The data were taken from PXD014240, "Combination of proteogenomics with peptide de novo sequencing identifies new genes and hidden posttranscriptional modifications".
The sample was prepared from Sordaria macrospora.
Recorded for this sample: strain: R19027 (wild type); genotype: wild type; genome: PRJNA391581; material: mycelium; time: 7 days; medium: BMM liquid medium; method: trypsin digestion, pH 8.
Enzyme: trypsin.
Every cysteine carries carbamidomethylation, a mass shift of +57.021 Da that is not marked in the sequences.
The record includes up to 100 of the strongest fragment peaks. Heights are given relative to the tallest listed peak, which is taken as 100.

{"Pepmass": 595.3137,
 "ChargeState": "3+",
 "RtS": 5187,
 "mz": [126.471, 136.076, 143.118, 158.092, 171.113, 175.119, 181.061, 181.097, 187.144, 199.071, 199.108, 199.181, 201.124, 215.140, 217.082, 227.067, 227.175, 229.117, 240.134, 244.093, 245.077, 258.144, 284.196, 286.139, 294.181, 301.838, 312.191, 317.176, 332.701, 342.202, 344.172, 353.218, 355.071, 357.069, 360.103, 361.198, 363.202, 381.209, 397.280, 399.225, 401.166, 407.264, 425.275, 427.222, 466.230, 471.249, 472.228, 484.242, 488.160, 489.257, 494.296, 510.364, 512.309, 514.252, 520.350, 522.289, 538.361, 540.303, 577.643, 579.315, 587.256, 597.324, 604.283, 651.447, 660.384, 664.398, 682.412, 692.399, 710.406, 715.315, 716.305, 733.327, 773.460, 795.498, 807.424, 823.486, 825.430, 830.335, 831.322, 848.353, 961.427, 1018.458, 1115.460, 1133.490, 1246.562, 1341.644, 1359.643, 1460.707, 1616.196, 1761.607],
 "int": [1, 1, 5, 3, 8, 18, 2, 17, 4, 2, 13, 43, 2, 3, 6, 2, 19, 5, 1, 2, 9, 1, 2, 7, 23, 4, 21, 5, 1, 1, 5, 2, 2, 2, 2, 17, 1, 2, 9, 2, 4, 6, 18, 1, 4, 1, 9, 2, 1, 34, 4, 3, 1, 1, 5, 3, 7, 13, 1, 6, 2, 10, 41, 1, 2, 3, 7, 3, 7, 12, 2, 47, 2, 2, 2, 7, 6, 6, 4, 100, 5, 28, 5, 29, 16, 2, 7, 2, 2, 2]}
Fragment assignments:
848.353,y6
733.327,y5
199.181,a2
604.283,y4
489.257,y3
1133.490,y9
1018.458,y8
294.181,int. LPT-H2O
312.191,int. LPT
227.175,b2
425.275,b4
175.119,y1
361.198,y2
181.097,int. PT-H2O
1246.562,y10
540.303,int. PTLLD
199.108,int. PT
715.315,y5-H2O
597.324,int. PTLLDG
245.077,int. DE
472.228,y3-NH3
397.280,a4
171.113,int. GL
1359.643,y11
823.486,b8
286.139,int. LDG
538.361,b5
830.335,y6-H2O
407.264,b4-H2O
217.082,int. DE-CO
344.172,y2-NH3
229.117,int. LD
961.427,y7
520.350,b5-H2O
1115.460,y9-H2O
143.118,int. GL-CO
401.166,int. DGLD
831.322,y6-NH3
187.144,int. TL-CO
510.364,a5
215.140,int. TL
158.092,y1-NH3
795.498,a8
587.256,y4-NH3
244.093,int. DQ
399.225,int. LLDG
716.305,y5-NH3
227.067,int. DE-H2O
360.103,int. DED
201.124,int. LD-CO
1460.707,y12
1341.644,y11-H2O
342.202,int. LLD
651.447,b6
471.249,y3-H2O
488.160,int. DEDQ
Ranked matches:
1. ILPTLLDGLDEDQWR	99%
Mods: none
Chemical formula: C80H126N20O26
Calculated monoisotopic mass: 1782.9152 Da
Mass error: +2.3 ppm
Neutral mass: 1782.919 Da
Order not shown by the fragments: none